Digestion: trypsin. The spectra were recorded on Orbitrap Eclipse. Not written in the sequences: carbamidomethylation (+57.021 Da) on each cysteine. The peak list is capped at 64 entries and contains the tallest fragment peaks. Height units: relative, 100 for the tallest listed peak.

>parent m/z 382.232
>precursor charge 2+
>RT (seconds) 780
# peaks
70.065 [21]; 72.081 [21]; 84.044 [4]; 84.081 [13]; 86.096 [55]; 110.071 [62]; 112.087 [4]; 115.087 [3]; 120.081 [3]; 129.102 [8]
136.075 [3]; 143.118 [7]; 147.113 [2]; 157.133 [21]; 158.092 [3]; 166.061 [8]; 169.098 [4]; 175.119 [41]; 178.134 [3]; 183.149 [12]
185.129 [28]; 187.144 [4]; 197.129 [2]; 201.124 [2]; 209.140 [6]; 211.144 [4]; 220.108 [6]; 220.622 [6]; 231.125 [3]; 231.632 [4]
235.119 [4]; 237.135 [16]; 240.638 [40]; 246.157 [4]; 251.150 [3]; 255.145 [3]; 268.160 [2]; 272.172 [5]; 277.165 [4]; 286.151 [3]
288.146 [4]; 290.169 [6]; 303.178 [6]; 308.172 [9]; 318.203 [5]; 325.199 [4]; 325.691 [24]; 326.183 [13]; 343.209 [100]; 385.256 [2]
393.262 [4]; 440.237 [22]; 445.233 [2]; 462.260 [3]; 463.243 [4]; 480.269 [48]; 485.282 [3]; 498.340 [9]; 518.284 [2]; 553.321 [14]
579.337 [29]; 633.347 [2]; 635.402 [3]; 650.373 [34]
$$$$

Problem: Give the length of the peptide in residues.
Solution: It has 7 residues.

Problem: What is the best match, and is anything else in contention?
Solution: LAVHPAR (confidence 0.99)

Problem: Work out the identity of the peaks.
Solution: imm(P) (70.065), imm(V) (72.081), imm(L/I) (86.096), imm(H) (110.071), imm(R-NH3) (112.087), a2+ (157.133), y1-NH3+ (158.092), int PA (169.098), y1+ (175.119), b2+ (185.129), int VH-CO (209.140), int HP (235.119), int VH (237.135), y4++ (240.638), y2+ (246.157), y5++ (290.169), int AVH (308.172), y3-H2O+ (325.199), y6++ (325.691), y3-NH3+ (326.183), y3+ (343.209), y4-H2O+ (462.260), y4-NH3+ (463.243), y4+ (480.269), y5+ (579.337), y6-NH3+ (633.347), y6+ (650.373)

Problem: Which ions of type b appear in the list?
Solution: b2.